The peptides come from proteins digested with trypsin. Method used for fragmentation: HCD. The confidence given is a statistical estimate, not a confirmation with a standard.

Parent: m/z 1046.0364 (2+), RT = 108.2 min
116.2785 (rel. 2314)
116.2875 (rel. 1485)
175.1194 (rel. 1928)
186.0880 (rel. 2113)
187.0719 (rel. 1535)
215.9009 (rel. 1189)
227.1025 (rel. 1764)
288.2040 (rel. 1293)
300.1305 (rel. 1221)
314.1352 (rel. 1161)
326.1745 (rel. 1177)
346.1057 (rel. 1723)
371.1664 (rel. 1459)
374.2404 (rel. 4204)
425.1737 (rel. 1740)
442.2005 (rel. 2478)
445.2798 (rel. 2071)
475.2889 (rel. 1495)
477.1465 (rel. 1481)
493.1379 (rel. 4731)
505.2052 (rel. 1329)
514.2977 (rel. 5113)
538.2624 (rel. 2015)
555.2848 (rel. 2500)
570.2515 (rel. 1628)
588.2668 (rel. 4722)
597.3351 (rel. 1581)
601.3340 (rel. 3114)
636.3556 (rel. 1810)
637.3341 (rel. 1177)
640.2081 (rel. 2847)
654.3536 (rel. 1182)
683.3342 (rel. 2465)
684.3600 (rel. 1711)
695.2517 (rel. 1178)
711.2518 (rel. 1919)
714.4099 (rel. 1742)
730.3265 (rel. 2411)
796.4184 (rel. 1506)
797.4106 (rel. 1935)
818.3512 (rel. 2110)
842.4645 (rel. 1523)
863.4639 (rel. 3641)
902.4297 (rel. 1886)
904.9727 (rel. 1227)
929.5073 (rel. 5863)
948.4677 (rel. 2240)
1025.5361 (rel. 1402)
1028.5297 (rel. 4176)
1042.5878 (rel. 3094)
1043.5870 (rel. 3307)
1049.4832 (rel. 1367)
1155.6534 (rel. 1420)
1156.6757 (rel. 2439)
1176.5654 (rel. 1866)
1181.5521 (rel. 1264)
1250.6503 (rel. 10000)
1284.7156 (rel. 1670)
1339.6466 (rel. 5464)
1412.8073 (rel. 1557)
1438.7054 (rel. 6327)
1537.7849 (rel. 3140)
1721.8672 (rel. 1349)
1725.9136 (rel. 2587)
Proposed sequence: YTTPTDQQ(deam)LISQLSPELR (75%)
Measured neutral mass: 2090.058 Da
Assigned peaks:
ion	m/z
y1	175.1194
y2	288.2040
PTD internal	314.1352
y4	514.2977
y5	601.3340
y6	714.4099
y7	842.4645
y15^2+	863.4639
y16-H2O^2+	904.9727
y8	929.5073
y9	1042.5878
y9 iso1	1043.5870
b9	1049.4832
y10	1155.6534
y11	1284.7156
y15	1725.9136